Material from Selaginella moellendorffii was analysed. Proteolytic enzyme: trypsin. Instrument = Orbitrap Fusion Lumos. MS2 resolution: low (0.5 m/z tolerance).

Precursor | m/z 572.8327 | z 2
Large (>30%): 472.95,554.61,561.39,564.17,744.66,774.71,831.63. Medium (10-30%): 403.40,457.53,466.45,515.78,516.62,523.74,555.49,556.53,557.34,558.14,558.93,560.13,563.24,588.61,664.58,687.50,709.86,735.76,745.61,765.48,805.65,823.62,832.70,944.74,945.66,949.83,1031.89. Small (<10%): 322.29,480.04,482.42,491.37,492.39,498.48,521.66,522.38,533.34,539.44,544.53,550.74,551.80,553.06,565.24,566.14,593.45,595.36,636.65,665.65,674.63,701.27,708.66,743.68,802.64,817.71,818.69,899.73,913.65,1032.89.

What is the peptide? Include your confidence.
LSLSGVNLDVK - firm

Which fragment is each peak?
y9++ = 472.95; y10++ = 516.62; b6-H2O = 539.44; p-H2O++ = 564.17; y5 = 588.61; y6 = 687.50; y7 = 744.66; y7 isotope = 745.61; y8 = 831.63; y8 isotope = 832.70; b9 = 899.73; y9 = 944.74; y9 isotope = 945.66; y10 = 1031.89; y10 isotope = 1032.89

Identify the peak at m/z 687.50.
m/z 687.50 is y6: the last 6 residues (VNLDVK), charge 1+.

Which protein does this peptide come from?
ATP-binding cassette transporter, subfamily C, member 8, SmABCC8 (SmABCC8, D8R8N1), residues 433 to 443; it is shared, with other genes numbering 1.

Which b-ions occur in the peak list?
b9.